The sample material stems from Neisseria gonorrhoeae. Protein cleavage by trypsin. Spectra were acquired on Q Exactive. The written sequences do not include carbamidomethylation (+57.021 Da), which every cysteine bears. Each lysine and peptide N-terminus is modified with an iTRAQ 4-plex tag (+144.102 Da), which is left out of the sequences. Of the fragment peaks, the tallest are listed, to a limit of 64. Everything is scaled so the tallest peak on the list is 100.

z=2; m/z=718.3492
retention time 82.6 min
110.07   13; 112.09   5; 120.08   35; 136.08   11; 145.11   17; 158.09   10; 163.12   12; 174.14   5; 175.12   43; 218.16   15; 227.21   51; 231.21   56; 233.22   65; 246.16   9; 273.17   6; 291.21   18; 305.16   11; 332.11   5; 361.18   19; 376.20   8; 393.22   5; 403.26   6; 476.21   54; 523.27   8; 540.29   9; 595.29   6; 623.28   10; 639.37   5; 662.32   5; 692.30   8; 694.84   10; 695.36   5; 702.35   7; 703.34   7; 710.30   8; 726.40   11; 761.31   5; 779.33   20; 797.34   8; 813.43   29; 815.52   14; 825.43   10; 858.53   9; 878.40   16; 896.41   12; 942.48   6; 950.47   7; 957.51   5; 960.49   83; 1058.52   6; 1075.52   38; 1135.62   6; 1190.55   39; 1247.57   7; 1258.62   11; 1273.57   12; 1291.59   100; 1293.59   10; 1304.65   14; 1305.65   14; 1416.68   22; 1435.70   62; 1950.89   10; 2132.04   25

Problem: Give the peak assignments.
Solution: 112.09 R-NH3 immonium, 120.08 F immonium, 145.11 intact tag, 158.09 y_1-NH3, 175.12 y_1, 218.16 a_1, 246.16 b_1, 305.16 y_2-NH3, 361.18 b_2, 376.20 y_3-NH3, 393.22 y_3, 476.21 b_3, 523.27 y_4-NH3, 540.29 y_4, 623.28 b_4, 692.30 b_5-H2O, 726.40 y_6, 779.33 b_6-H2O, 797.34 b_6, 813.43 y_7, 878.40 b_7-H2O, 896.41 b_7, 942.48 y_8-H2O, 960.49 y_8, 1075.52 y_9, 1190.55 y_10, 1435.70 precursor

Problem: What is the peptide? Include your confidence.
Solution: TDDFSSVFAFR
Match probability: 0.99
Competing matches: nothing close

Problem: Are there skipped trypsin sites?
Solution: Missed cleavages: none.